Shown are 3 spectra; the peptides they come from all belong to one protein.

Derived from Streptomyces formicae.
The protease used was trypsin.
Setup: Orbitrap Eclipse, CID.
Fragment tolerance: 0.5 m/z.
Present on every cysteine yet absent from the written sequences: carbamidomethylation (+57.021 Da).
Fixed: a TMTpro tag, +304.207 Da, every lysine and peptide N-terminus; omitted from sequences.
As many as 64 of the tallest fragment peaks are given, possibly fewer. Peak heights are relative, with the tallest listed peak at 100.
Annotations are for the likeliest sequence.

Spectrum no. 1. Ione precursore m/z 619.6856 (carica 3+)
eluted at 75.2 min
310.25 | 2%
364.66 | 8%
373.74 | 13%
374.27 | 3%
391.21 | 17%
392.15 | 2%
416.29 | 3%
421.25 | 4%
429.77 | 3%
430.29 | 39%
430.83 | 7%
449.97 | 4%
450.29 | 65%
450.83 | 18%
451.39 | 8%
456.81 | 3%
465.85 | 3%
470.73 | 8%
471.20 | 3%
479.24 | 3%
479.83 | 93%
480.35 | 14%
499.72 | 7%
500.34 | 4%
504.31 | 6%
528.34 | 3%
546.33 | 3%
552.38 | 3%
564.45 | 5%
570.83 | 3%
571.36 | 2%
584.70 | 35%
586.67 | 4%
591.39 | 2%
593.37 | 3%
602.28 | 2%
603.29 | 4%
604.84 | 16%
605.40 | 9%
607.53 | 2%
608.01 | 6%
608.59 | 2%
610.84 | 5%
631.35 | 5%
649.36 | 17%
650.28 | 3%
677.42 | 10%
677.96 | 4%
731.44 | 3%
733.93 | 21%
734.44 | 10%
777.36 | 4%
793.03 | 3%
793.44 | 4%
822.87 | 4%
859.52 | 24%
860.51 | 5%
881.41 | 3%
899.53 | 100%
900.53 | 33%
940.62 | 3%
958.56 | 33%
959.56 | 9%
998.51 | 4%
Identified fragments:
y3 +SER: 391.21
y4 +L: 504.31
y5 +V: 603.29
y6 +Q: 731.44
y8 +PA: 899.53
y8 2+: 450.29
y9 +V: 998.51
y11 2+ +PL: 604.84
b4: 649.36
b5 2+ +P: 373.74
b6 +L: 859.52
b6 2+: 430.29
b7 +V: 958.56
b7 2+: 479.83
b8 2+ +P: 528.34
b11 2+ +AQV: 677.42
b12 2+ +L: 733.93
b4-H2O: 631.35
b7-H2O 2+: 470.73
y3 isotope: 392.15
b4 isotope: 650.28
b6 isotope: 860.51
y8 isotope: 900.53
b7 isotope: 959.56
Ranked matches:
1. EGGTPLVPAQVLSER, probability 99%

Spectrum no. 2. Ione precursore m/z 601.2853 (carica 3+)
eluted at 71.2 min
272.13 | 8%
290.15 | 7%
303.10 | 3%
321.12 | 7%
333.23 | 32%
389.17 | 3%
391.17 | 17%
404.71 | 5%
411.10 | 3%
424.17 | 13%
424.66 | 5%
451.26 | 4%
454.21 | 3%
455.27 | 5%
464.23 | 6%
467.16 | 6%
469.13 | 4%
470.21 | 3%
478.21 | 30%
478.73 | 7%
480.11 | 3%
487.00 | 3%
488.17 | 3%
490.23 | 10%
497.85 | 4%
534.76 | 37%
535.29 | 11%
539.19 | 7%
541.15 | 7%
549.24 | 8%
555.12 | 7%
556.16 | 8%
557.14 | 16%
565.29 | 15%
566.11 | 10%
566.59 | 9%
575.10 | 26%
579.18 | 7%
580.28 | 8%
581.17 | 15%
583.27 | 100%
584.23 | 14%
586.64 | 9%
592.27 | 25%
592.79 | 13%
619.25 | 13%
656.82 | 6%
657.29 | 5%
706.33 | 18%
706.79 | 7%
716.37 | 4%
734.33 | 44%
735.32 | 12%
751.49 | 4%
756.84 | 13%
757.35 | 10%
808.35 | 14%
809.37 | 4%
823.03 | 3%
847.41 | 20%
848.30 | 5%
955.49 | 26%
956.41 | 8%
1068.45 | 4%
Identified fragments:
y2 +DR: 290.15
y3 +T: 391.17
y4 +V: 490.23
y5 +E: 619.25
y6 +D: 734.33
y7 +I: 847.41
y7 2+: 424.17
y8 2+ +F: 497.85
b2 +DE: 549.24
b5 +SDG: 808.35
b6 +F: 955.49
b6 2+: 478.21
b7 +I: 1068.45
b7 2+: 534.76
b8 2+ +D: 592.27
b9 2+ +E: 656.82
b10 2+ +V: 706.33
b11 2+ +T: 756.84
y2-H2O: 272.13
b8-H2O 2+: 583.27
y6 isotope: 735.32
b5 isotope: 809.37
y7 isotope: 848.30
b6 isotope: 956.41
Ranked matches:
1. DESDGFIDEVTDR, probability 99%

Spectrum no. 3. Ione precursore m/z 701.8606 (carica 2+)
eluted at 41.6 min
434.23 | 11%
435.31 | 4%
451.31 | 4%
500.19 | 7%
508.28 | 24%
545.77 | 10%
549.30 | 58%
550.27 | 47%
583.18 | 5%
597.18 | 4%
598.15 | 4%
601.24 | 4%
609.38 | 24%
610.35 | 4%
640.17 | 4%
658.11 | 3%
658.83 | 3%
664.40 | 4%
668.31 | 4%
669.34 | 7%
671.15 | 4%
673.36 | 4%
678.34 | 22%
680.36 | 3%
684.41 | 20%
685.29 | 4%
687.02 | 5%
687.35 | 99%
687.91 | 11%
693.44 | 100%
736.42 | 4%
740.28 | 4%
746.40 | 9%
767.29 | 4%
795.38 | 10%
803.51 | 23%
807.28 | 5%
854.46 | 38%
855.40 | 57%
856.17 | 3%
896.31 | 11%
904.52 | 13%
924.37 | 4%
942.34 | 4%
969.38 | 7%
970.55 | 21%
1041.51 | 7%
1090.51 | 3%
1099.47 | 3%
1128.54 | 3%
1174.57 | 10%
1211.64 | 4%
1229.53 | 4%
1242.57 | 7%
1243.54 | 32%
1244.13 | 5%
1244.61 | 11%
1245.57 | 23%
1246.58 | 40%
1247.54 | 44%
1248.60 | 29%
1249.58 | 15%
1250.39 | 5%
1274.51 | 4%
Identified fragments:
y5: 549.30
y6 +D: 664.40
y9 +YAA: 969.38
b1 +E: 434.23
b2 +Y: 597.18
b3 +A: 668.31
b5 +AD: 854.46
b1 isotope: 435.31
Ranked matches:
1. EYAADSVSTR, probability 98%

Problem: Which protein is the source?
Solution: Threonine synthase (KY5_5473, A0A291QFK9).

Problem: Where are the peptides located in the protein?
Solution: EGGTPLVPAQVLSER (29-43), EYAADSVSTR (202-211), DESDGFIDEVTDR (258-270).

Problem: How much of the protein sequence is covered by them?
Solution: 11% coverage, from 38 of 352 residues.